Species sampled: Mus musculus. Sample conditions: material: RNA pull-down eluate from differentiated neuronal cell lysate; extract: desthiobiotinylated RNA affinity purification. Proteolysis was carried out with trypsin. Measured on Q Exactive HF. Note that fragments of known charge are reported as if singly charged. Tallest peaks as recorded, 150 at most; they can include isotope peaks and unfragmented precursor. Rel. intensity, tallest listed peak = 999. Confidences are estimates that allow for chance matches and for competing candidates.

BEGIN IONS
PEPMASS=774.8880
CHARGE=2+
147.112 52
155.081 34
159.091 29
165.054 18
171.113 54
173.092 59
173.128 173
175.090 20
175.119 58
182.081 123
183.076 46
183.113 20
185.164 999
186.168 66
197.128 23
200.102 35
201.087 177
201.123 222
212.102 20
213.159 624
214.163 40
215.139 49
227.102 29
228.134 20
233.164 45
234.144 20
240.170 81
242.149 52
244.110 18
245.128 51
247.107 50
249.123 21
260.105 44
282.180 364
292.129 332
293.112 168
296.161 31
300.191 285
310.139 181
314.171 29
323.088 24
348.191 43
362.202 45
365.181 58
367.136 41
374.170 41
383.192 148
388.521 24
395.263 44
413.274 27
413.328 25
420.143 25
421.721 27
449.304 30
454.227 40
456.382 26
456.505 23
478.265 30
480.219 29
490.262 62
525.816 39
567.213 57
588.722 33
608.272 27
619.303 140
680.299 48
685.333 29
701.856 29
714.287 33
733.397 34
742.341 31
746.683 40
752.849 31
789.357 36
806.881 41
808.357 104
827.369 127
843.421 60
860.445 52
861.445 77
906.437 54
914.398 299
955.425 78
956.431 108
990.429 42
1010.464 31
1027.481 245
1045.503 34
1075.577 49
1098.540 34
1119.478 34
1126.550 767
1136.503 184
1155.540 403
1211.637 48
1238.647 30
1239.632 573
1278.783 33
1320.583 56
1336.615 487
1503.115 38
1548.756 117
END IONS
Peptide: IVSLFAEHNDLQY, probability 99%
Mods: none | Monoisotopic mass: 1547.7620 Da | Share of listed intensity explained: 61% | Backbone bonds with an ion: 7 of 12 | Neutral mass: 1547.761 Da
Annotated peaks: 185.164 a2, 1126.550 b10, 213.159 b2, 1239.632 b11, 1336.615 y11, 282.180 b3-H2O, 292.129 y2-H2O, 300.191 b3, 201.123 int. SL, 1136.503 y9, 310.139 y2, 201.087 int. AE, 173.128 int. SL-CO, 293.112 y2-NH3, 182.081 y1, 1548.756 parent, 186.168 a2 M+1, 173.092 int. AE-CO, 242.149 int. LQ, 1211.637 a11, 183.076 int. AE-H2O, 395.263 b4-H2O, 348.191 int. SLF, 367.136 int. HND, 214.163 b2 M+1, 789.357 y6, 1119.478 y9-NH3, 480.219 int. HNDL, 413.274 b4, 183.113 int. SL-H2O